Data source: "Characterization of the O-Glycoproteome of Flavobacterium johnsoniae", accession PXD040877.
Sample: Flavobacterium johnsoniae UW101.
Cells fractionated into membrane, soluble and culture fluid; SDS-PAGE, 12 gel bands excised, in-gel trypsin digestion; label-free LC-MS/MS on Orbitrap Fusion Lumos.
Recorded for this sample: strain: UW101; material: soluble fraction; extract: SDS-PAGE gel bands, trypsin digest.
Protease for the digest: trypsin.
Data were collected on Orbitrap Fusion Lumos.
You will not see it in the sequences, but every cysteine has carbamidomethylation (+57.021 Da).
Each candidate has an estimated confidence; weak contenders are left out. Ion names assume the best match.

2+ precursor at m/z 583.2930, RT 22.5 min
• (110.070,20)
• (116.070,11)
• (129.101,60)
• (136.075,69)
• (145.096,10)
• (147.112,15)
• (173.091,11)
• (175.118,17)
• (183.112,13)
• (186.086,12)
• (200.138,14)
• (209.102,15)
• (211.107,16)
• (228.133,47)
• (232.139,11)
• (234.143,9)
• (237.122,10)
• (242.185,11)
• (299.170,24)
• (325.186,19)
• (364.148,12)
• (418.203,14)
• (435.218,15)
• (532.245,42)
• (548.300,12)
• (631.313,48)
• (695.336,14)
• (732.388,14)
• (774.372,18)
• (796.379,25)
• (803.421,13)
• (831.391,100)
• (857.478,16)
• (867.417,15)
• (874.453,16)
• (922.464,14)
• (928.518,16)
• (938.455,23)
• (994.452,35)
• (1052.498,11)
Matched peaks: 147.11 y1 +K; 234.14 y2 +S; 695.34 y6; 796.38 y7 +T; 867.42 y8 +A; 938.46 y9 +A; 1052.50 y10 +N; 228.13 b2 +IN; 299.17 b3 +A; 129.10 y1-18; 211.11 b2-17; 200.14 a2
Candidate peptides:
* INAATM[Dioxidation]IGQSK [85%]
Modifications: dioxidation on M6
Elemental formula: C47H84N14O18S
Theoretical neutral mass: 1164.5809 Da
Error: -8.1 ppm
Explained intensity: 31%
Backbone bonds with an ion: 7 of 10
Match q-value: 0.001
Source protein: L-glutamate gamma-semialdehyde dehydrogenase (Fjoh_1753, A5FJ30)
Taxon: Flavobacterium johnsoniae
Residues the ladder does not order: M6-Q9